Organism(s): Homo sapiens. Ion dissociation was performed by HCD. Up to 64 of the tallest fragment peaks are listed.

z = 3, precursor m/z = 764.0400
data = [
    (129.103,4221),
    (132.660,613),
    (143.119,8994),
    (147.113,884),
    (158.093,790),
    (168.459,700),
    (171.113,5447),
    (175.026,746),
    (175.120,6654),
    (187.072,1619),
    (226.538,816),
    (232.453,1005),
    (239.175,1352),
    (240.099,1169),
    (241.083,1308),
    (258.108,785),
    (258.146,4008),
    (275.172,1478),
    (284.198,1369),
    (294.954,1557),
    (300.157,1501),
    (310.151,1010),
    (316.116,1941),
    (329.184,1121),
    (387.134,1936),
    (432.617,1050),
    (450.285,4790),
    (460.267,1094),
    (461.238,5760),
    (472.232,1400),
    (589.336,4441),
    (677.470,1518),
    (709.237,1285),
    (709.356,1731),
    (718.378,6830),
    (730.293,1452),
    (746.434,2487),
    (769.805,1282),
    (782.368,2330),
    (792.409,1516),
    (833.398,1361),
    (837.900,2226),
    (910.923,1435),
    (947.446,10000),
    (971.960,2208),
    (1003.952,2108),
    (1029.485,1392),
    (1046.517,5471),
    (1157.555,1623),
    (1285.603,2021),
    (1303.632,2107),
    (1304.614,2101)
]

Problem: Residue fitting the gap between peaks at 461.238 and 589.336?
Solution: A residue mass of 128.095, that of lysine (K), matches the observed gap of 128.098.

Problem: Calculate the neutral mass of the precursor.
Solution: 2289.098 Da, obtained as 3 × (m/z − 1.00728).

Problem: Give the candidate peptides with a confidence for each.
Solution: GLLGEEQM[Oxidation]IEQVNDEKGEQK
Confidence: 0.99
Close rivals: none in contention

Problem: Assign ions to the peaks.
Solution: 947.446 (y8), 143.119 (a2), 718.378 (y6), 461.238 (y4), 1046.517 (y9), 171.113 (b2), 589.336 (y5), 129.103 (y1-H2O), 258.146 (y2-NH3), 782.368 (y13²⁺), 837.900 (y14-NH3²⁺), 971.960 (y17-CH4SO²⁺), 1003.952 (y17²⁺), 1303.632 (y11), 1285.603 (y11-H2O), 316.116 (internal GEE), 709.356 (b7-H2O), 1157.555 (y10-NH3), 187.072 (internal GE), 300.157 (internal LGE), 275.172 (y2), 910.923 (y15²⁺), 1029.485 (y9-NH3), 284.198 (b3), 833.398 (y7), 240.099 (internal EQ-H2O), 147.113 (y1), 258.108 (internal EQ)

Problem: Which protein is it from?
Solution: Rho guanine nucleotide exchange factor 35 (ARHGEF35, A5YM69), residues 254 to 273; it is shared, with other genes numbering 1.